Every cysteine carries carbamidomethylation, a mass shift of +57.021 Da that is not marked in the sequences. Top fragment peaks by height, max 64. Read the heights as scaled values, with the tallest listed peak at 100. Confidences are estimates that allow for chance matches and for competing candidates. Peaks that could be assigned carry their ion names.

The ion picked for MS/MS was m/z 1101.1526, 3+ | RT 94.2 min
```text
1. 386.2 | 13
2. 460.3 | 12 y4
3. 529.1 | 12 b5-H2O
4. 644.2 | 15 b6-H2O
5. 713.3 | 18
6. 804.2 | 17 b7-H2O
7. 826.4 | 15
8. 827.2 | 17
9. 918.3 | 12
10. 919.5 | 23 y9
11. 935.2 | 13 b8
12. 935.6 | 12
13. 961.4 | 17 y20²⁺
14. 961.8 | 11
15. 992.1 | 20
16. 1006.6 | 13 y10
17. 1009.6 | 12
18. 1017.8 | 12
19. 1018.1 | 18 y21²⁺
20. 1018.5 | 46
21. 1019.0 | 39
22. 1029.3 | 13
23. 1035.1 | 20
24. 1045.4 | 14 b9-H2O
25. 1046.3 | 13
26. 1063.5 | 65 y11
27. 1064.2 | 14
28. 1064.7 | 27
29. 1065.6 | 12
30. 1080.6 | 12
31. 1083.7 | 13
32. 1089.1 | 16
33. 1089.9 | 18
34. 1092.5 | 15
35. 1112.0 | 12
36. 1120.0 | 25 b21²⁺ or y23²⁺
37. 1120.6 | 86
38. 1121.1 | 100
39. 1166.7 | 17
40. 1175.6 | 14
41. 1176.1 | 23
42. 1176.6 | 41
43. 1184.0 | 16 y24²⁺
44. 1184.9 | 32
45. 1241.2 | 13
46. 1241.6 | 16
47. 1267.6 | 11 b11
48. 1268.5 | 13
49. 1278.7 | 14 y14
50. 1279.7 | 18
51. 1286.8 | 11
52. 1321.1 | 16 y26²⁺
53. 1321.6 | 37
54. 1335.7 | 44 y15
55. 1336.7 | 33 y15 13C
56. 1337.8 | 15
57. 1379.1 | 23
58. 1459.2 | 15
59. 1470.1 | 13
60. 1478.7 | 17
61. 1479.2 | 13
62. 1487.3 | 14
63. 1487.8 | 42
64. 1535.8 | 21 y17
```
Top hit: EAEGCDCLQGFNM[+15.9949]THSLGGGTGSGMGTLLISK
Match confidence: 90%
Close rivals: -
Modifications: oxidation on M13 | Calculated monoisotopic mass: 3300.4519 Da | Precursor error: -4.8 ppm | Matched intensity: 29%

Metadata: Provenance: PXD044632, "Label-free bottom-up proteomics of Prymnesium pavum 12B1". The sample is from Prymnesium parvum. Sample conditions: strain: 12B1; material: lyophilized cell pellet; extract: tryptic peptides (urea/SDS lysate). The protease used was trypsin. Measured on Orbitrap Fusion (CID). Low-resolution MS/MS; allow 0.5 m/z on fragment masses.